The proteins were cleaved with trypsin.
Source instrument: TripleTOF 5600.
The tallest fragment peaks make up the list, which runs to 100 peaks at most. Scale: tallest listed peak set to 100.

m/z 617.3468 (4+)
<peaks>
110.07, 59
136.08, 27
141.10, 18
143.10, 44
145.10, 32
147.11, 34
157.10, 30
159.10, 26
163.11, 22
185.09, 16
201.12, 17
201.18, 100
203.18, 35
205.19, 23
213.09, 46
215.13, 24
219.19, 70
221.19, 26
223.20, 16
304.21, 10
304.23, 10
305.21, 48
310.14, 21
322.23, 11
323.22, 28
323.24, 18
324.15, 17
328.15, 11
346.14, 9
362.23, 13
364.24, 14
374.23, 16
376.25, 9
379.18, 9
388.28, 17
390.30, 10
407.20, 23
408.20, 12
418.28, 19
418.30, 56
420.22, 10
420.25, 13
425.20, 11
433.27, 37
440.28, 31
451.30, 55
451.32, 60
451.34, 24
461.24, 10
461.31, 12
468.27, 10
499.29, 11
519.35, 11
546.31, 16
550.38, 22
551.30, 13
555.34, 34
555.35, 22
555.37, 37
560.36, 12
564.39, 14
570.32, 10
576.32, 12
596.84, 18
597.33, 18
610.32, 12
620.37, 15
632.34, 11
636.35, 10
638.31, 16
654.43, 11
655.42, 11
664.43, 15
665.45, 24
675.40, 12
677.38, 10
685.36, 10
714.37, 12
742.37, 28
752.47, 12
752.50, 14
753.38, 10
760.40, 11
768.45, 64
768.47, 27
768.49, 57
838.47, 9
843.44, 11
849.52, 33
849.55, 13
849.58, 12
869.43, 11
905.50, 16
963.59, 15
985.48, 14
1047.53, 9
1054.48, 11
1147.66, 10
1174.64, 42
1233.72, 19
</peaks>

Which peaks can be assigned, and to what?
| m/z | ion |
|---|---|
| 451.32 | y1 +K(itraq8) |
| 564.39 | y2 +L |
| 665.45 | y3 +T |
| 752.47 | y4 +S |
| 849.52 | y5 +P |
| 418.30 | b1 +(itraq8)-I |
| 555.35 | b2 +H |
| 654.43 | b3 +V |
| 768.47 | b4 +N |
| 433.27 | b5^2 +P |
| 546.31 | b7^2 +PE |
| 596.84 | b8^2 +T |
| 1174.64 | b8-18 |
| 390.30 | a1 |
| 310.14 | int(PDP) |
| 324.15 | int(PPE) |
| 425.20 | int(PPET) |
| 110.07 | Imm-H |
| 305.21 | intact tag |

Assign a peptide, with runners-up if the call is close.
(itraq8)-IHVNPPETVNPDPSTLK(itraq8) [99%]

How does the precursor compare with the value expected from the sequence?
The error is -6.4 ppm, given a calculated m/z of 617.3508.